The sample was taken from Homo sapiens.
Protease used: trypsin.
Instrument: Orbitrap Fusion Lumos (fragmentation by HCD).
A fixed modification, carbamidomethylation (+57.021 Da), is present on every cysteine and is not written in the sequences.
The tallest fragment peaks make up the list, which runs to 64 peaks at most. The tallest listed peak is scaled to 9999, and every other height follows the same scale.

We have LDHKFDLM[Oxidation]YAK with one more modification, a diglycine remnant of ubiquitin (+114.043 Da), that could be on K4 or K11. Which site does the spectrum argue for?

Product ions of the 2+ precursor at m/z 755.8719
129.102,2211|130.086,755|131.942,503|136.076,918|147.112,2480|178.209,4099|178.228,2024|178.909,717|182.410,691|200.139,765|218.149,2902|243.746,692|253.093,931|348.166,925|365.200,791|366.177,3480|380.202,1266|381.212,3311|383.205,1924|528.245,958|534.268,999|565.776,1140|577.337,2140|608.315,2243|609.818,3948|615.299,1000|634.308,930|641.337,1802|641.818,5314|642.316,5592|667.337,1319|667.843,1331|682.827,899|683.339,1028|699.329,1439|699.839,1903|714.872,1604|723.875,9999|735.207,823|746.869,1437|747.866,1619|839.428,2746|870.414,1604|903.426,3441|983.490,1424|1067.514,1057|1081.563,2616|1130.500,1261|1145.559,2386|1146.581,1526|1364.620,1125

The position is K4, as in LDHK[GG]FDLM[Oxidation]YAK. The assignment to K4 agrees with y2 at 218.149, y3 at 381.212 and y7 at 903.426, while the assignment to K11 does not.

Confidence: 99%
Fragment assignments: 723.88 [p-CH4SO²⁺], 642.32 [y9²⁺+i], 641.82 [y9²⁺], 609.82 [y9-CH4SO²⁺], 366.18 [b3], 903.43 [y7], 381.21 [y3], 218.15 [y2], 839.43 [y7-CH4SO], 1081.56 [y8-CH4SO], 147.11 [y1], 1145.56 [y8], 608.32 [b4], 129.10 [y1-H2O], 577.34 [y5-CH4SO], 641.34 [y5], 870.41 [b6], 699.33 [y10²⁺], 746.87 [p-H2O²⁺], 983.49 [b7], 565.78 [b8²⁺], 1364.62 [b10], 528.25 [y4], 348.17 [b3-H2O], 136.08 [immonium Y], 682.83 [b10²⁺], 200.14 [y2-H2O], 130.09 [y1-NH3]